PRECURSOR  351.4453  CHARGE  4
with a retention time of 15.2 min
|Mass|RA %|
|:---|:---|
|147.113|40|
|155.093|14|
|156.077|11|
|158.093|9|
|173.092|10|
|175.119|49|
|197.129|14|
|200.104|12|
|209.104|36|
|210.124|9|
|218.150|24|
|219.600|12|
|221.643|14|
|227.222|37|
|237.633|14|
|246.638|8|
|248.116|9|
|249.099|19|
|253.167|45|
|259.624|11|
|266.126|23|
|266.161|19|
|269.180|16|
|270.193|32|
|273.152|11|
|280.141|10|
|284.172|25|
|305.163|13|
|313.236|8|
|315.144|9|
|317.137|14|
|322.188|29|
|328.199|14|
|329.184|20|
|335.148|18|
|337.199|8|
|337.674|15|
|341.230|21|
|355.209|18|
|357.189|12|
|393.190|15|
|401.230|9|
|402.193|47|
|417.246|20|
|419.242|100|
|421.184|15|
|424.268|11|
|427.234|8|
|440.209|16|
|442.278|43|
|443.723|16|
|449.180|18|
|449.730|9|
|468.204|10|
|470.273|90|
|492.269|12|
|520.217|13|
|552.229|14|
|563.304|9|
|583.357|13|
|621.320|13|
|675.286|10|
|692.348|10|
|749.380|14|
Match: LRAELQEAHAHK, 0.99
Modified residues: none
Elemental formula: C60H99N21O18
Monoisotopic mass: 1401.7477 Da
Share of listed intensity explained: 38%
Residues the ladder does not order: L1-R2
Annotation:
b4: 470.273
y7-17^2: 402.193
b2-17: 253.167
a4: 442.278
y1: 147.113
b2: 270.193
y2: 284.172
b3: 341.230
y2-18: 266.161
y3: 355.209
y6-18^2: 337.674
b5: 583.357
y4: 492.269
internal RAE: 357.189
y6: 692.348
internal AHA: 280.141
y5: 563.304
y4^2: 246.638
a3: 313.236
y3-18: 337.199

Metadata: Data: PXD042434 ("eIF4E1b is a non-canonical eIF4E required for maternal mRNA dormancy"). The sample is from Danio rerio. Proteins were digested with trypsin. Fragmentation: HCD.